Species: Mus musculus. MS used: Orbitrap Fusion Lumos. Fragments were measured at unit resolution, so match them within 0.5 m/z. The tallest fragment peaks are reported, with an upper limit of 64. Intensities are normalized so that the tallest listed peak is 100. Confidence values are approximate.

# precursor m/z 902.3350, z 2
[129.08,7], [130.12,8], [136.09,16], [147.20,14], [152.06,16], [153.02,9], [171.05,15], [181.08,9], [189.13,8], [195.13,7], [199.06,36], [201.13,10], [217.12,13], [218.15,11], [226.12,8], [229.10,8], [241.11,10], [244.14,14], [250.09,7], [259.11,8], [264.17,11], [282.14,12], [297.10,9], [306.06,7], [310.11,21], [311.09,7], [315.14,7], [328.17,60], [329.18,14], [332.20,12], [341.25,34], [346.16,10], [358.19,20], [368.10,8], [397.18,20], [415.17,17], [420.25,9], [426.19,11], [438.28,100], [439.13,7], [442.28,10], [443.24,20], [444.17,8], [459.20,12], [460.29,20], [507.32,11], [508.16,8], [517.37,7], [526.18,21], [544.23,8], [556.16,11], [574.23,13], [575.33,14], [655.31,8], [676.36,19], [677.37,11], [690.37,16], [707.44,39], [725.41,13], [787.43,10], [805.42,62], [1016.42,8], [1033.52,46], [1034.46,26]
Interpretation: SEES[Phospho]EEPMETDQNAK
Confidence: 0.65
Close rivals: S[Phospho]EESEEPMETDQNAK (confidence 0.35)
Localization is not certain.
Measured neutral mass: 1802.655 Da
Interpreted peaks for the leading candidate: [(129.08, "y1-H2O"), (130.12, "y1-NH3"), (147.20, "y1"), (189.13, "a2"), (199.06, "b2-H2O"), (201.13, "y2-NH3"), (217.12, "b2"), (315.14, "y3-NH3"), (328.17, "b3-H2O"), (332.20, "y3"), (346.16, "b3"), (415.17, "b4-H3PO4"), (442.28, "y4-H2O"), (443.24, "y4-NH3"), (444.17, "y4-NH3 13C"), (460.29, "y4"), (517.37, "y9++"), (544.23, "b5-H3PO4"), (575.33, "y5"), (676.36, "y6"), (677.37, "y6 13C"), (787.43, "y7-H2O"), (805.42, "y7"), (1033.52, "y9"), (1034.46, "y9 13C")]